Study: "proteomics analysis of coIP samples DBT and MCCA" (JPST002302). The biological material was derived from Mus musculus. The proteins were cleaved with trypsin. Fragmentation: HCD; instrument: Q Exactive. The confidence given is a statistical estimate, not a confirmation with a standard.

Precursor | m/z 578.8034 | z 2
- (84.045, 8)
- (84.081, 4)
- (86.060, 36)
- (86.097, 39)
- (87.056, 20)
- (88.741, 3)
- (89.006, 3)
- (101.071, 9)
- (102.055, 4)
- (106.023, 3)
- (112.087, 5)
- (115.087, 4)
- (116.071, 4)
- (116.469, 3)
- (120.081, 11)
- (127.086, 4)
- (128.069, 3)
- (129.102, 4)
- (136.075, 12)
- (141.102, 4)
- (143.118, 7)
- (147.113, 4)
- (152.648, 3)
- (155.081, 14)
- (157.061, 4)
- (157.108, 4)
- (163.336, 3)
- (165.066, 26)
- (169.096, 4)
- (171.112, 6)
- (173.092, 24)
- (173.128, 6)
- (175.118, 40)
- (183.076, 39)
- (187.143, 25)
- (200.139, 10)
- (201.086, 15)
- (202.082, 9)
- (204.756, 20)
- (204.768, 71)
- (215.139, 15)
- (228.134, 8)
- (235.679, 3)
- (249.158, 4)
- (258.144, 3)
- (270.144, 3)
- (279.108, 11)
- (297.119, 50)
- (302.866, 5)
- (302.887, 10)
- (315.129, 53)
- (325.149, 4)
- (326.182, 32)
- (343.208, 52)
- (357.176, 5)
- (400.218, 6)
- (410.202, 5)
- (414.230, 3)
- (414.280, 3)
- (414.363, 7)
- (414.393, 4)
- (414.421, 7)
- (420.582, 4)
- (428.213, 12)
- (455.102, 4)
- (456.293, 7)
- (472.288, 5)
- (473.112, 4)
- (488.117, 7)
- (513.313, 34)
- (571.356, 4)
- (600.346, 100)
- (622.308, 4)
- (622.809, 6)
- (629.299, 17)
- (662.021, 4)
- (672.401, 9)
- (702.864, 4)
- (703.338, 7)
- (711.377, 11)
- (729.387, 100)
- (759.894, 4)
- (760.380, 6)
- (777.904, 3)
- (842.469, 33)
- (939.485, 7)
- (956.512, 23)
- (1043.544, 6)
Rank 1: (+42.01)-ASNLESGIPAR [90%]
Modified residues: acetylation on the N-terminus; Molecular formula: C48H81N15O18; Monoisotopic mass: 1155.5884 Da; Error: +3.3 ppm; Explained intensity: 66%; Cleavages seen: 9 of 10; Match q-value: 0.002; Order not shown by the fragments: P9-A10
Fragment matches:
- 729.387: y7
- 600.346: y6
- 315.129: b3
- 343.208: y3
- 297.119: b3-18
- 175.118: y1
- 183.076: b2-18
- 86.097: imm. L/I
- 86.060: a1
- 513.313: y5
- 842.469: y8
- 326.182: y3-17
- 173.092: a2
- 956.512: y9
- 87.056: imm. N
- 201.086: b2
- 428.213: b4
- 711.377: y7-18
- 200.139: int(NL-28)
- 202.082: int(SN)
- 228.134: int(NL)
- 84.045: imm. E-18
- 143.118: int(GI-28)
- 939.485: y9-17
- 456.293: y4
- 171.112: int(GI)
- 1043.544: y10
- 400.218: a4
- 357.176: int(NLE)
- 112.087: imm. R-17
- 410.202: b4-18
- 169.096: int(PA)
- 102.055: imm. E
- 141.102: int(PA-28)
- 157.108: y1-18
- 258.144: int(SGI)